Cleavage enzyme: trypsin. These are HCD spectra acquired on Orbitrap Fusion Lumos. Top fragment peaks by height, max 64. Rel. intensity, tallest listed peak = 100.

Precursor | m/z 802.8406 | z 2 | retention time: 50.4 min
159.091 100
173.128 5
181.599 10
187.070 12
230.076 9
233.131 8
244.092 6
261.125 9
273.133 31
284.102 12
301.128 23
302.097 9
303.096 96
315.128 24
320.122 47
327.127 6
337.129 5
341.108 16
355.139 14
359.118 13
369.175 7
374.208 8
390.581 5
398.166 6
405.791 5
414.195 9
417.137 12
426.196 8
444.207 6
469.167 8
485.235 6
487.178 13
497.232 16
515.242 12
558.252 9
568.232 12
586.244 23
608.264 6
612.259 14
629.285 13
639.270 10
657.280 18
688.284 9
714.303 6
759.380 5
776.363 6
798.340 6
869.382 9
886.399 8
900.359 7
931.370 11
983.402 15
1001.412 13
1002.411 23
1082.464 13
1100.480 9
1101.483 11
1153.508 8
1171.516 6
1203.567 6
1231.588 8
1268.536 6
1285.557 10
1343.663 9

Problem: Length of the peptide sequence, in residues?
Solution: Residue count: 16.

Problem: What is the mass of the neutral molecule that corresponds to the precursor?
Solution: 1603.667 Da = 2 × (m/z − 1.00728).

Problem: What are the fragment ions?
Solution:
320.122,y2 +WD
230.076,b3 +GDG
359.118,b4 +E
487.178,b5 +Q
586.244,b6 +V
657.280,b7 +A
714.303,b8 +G
900.359,b10 +GE
1001.412,b11 +T
1100.480,b12 +V
1171.516,b13 +A
1285.557,b14 +N
417.137,y3-NH3
688.284,y6-NH3
931.370,y9-NH3
1002.411,y10-NH3
1101.483,y11-NH3
341.108,b4-H2O
469.167,b5-H2O
568.232,b6-H2O
639.270,b7-H2O
983.402,b11-H2O
1082.464,b12-H2O
1153.508,b13-H2O
1268.536,b14-NH3
558.252,a6
629.285,a7
187.070,int GE
244.092,int GGE
273.133,int NW-CO
301.128,int NW
302.097,int DGE
315.128,int GEQ
414.195,int GEQV
159.091,Imm-W

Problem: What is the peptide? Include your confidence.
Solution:
1. GDGEQVAGGETVANWD | near certain

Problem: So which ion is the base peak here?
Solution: That peak, m/z 159.091, is Imm-W: the immonium ion of tryptophan.

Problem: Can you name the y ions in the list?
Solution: y2.

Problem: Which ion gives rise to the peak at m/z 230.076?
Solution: The peak at m/z 230.076 comes from b3, that is, the first 3 residues (GDG), charge 1+.